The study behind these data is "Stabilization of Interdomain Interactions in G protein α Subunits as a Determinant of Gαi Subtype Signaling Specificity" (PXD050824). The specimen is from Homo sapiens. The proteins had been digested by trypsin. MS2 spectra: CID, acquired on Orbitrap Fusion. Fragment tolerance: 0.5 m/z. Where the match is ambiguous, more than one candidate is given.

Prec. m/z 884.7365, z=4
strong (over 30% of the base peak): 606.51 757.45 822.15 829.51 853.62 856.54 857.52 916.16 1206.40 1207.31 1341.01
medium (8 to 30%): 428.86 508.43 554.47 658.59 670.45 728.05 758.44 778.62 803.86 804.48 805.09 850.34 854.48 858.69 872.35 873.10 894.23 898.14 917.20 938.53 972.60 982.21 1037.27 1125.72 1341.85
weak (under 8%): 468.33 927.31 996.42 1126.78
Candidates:
  [+229.1629]-TPETVVPTAPELQISTSTDQPVTPK[+229.1629]PTSR (0.99)
PTMs: a TMT 6/10/11-plex tag on the N-terminus and a TMT 6/10/11-plex tag on K25 | Calculated monoisotopic mass: 3534.9187 Da | Source protein: Mediator of DNA damage checkpoint protein 1 (MDC1, Q14676) | Species: Homo sapiens
What each peak is: 428.86: b6++ | 508.43: y7++ | 606.51: y9++ | 658.59: b4 | 670.45: y10++ | 728.05: y11++ | 757.45: b5 | 758.44: b5 13C | 778.62: y12++ | 804.48: y20+++ | 822.15: y13++ | 853.62: b14++ | 856.54: b6 | 857.52: b6 13C | 872.35: y14++ | 894.23: y23+++ | 916.16: y15++ | 927.31: y24+++ | 938.53: b16-H2O++ | 972.60: y16++ | 982.21: b17-H2O++ | 1125.72: b9 | 1126.78: b9 13C | 1206.40: y20++ | 1341.01: y23++